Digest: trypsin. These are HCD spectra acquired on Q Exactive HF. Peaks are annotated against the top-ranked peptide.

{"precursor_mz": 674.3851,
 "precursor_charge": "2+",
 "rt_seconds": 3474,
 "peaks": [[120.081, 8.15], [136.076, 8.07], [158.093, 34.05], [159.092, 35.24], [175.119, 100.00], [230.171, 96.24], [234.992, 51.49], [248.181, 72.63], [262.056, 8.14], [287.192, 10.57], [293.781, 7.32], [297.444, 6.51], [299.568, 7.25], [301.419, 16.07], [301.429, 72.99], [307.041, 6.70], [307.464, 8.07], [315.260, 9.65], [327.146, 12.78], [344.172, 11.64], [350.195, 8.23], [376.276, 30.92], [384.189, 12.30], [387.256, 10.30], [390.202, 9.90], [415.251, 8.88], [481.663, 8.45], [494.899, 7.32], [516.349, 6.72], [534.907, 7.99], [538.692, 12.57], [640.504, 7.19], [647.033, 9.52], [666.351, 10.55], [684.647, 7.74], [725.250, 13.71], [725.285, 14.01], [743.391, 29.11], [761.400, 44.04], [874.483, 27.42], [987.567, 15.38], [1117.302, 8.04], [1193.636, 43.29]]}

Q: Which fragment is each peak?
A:
175.119,y1
230.171,tag ion
761.400,b6
159.092,imm(W)
158.093,y1-NH3
743.391,b6-H2O
874.483,b7
987.567,b8
344.172,y2-NH3
287.192,b1
387.256,a2
415.251,b2

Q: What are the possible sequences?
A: [TMT6plex]-GQTASSLLWR [99%]

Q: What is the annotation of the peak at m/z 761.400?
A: The peak at m/z 761.400 belongs to b6, i.e. the first 6 residues (GQTASS), charge 1+.

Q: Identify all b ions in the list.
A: b1, b2, b6, b7 and b8.